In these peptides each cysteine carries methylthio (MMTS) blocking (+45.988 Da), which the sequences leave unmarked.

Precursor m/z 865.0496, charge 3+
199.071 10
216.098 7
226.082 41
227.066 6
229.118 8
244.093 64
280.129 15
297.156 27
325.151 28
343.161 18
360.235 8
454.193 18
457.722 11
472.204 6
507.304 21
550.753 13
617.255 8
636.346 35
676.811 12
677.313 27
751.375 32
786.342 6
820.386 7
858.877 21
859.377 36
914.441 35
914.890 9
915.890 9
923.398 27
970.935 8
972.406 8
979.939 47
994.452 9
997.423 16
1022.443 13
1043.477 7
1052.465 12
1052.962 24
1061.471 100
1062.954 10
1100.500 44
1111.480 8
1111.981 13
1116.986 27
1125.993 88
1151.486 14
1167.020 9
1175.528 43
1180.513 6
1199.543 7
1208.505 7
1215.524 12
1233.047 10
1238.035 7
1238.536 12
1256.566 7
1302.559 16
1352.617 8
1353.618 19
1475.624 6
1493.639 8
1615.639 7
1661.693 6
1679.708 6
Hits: {"ENVEYIEREESDGEYDEFGRK": "confident"}
Mods: none
Theoretical neutral mass: 2592.1252 Da
Error: +0.7 ppm
Share of listed intensity explained: 76%
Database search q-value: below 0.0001
Residues whose order the peaks leave open: E1-N2, R8-E10, G19-K21
Assigned peaks: a2 216.098, b2-H2O 226.082, b2-NH3 227.066, VE internal 229.118, b2 244.093, b3-H2O 325.151, b3 343.161, y3 360.235, b4-H2O 454.193, y7 2+ 457.722, b4 472.204, y4 507.304, y9 2+ 550.753, b5-H2O 617.255, y5 636.346, y6 751.375, y14 2+ 858.877, precursor-NH3 3+ 859.377, y7 914.441, y15-NH3 2+ 914.890, y15 2+ 923.398, y16-H2O 2+ 970.935, y16 2+ 979.939, y8 1043.477, y17-H2O 2+ 1052.465, y17-NH3 2+ 1052.962, y17 2+ 1061.471, y9 1100.500, y18-H2O 2+ 1116.986, y18 2+ 1125.993, y19-NH3 2+ 1167.020, y19 2+ 1175.528, y10 1215.524, y11 1302.559, b12-H2O 1475.624, b12 1493.639, b14-H2O 1661.693, b14 1679.708

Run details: The sample was prepared from Mus musculus. Recorded for this sample: strain: TSGFP trophoblast stem cell line; material: trophoblast stem cells; genotype: Tbl1x-3xFlag overexpression; treatment: PD0325901; dose: 3 µM; extract: anti-FLAG co-immunoprecipitation of nuclear extract, on-bead digest; method: Orbitrap Fusion Lumos. Protein cleavage by trypsin. The technique used to fragment the peptides was HCD.